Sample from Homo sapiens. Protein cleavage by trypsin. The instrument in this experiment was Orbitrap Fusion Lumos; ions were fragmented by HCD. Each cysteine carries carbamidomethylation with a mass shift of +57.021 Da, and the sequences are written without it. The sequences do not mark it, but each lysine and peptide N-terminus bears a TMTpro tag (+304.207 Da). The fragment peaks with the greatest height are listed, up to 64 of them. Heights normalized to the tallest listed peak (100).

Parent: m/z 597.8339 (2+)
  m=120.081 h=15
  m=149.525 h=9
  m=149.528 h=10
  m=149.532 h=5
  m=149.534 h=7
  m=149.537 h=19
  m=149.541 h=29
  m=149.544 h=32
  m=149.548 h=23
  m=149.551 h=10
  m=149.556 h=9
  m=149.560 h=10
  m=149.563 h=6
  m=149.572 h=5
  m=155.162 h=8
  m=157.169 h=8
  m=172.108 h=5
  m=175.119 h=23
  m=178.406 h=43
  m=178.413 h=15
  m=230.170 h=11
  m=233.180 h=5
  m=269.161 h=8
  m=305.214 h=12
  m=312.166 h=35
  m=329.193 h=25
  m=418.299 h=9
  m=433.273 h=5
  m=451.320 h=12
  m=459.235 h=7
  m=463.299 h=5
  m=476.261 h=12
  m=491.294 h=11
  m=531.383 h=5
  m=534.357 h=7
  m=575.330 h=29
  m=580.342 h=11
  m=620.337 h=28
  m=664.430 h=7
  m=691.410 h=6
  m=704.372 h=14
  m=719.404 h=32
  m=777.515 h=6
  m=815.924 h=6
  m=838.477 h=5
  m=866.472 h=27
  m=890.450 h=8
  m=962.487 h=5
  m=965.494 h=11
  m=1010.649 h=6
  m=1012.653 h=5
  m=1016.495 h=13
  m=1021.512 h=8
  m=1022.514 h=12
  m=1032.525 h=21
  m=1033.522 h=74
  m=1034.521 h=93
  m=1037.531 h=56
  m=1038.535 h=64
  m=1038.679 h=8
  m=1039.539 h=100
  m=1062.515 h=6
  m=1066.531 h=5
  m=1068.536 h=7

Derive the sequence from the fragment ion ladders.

Taking the precursor at m/z 597.8339 with its charge of 2+, we get a neutral mass of 1193.653 Da.

Reading the y ions from the C-terminus, with water plus a proton (19.018) as the start:
y1 175.119: +156.101 = R
y3 329.193: +154.074 = a gap that could be G + P
y4 476.261: +147.068 = F
y5 575.330: +99.069 = V
y6 704.372: +129.042 = E
Difference between MH+ and the last y ion: 490.29 = W with the terminal +304.21

From the N-terminus, the b series, with one proton (1.007) as its origin:
b1 491.294: +490.287 = W with the terminal +304.21
b2 620.337: +129.043 = E
b3 719.404: +99.067 = V
b4 866.472: +147.068 = F
Spacing between the final b ion and MH+ minus water: 310.18 = a gap, left open

Result: WEVF[154.074 Da]R, incomplete where a mass is shown.

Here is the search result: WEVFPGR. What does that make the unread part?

PG accounts for the 154.074 gap (calc. 154.074).
The peptide's calculated mass is 1193.652 Da.

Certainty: high, 98%
Peak assignments: 120.081: Imm-F, 175.119: y1, 305.214: whole tag, 312.166: y3-NH3, 329.193: y3, 459.235: y4-NH3, 463.299: a1, 476.261: y4, 491.294: b1, 575.330: y5, 620.337: b2, 691.410: a3, 704.372: y6, 719.404: b3, 838.477: a4, 866.472: b4